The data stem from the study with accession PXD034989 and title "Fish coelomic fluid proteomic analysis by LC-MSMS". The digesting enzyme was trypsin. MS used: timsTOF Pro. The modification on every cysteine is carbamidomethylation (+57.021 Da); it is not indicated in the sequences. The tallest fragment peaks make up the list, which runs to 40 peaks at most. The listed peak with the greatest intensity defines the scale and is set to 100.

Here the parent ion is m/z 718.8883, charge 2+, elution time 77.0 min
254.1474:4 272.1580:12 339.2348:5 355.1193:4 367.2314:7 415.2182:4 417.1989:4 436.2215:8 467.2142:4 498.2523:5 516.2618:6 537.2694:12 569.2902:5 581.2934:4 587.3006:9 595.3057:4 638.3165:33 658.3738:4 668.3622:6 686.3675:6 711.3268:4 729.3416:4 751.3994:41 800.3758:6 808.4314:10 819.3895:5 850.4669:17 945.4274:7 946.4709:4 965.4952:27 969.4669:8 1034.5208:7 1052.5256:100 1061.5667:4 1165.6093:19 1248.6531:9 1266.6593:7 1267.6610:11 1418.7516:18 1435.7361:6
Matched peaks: 254.1474 -> b3-H2O+ | 272.1580 -> b3+ | 367.2314 -> b4-H2O+ | 415.2182 -> internal-ISDV | 417.1989 -> internal-TISD | 436.2215 -> y4+ | 537.2694 -> y5+ | 569.2902 -> b6-H2O+ | 587.3006 -> b6+ | 638.3165 -> y6+ | 658.3738 -> a7+ | 668.3622 -> b7-H2O+ | 686.3675 -> b7+ | 751.3994 -> y7+ | 850.4669 -> y8+ | 965.4952 -> y9+ | 1034.5208 -> y10-H2O+ | 1052.5256 -> y10+ | 1165.6093 -> y11+ | 1248.6531 -> y12-H2O+ | 1266.6593 -> y12+
Putative IDs: {"AVTISDVITTMASK": 0.99}
Formula: C61H109N15O22S | Precursor mass error: +2.0 ppm | Bonds covered: 9 of 13 | Neutral mass: 1435.762 Da | Order taken from the database: A1-V2, M11-K14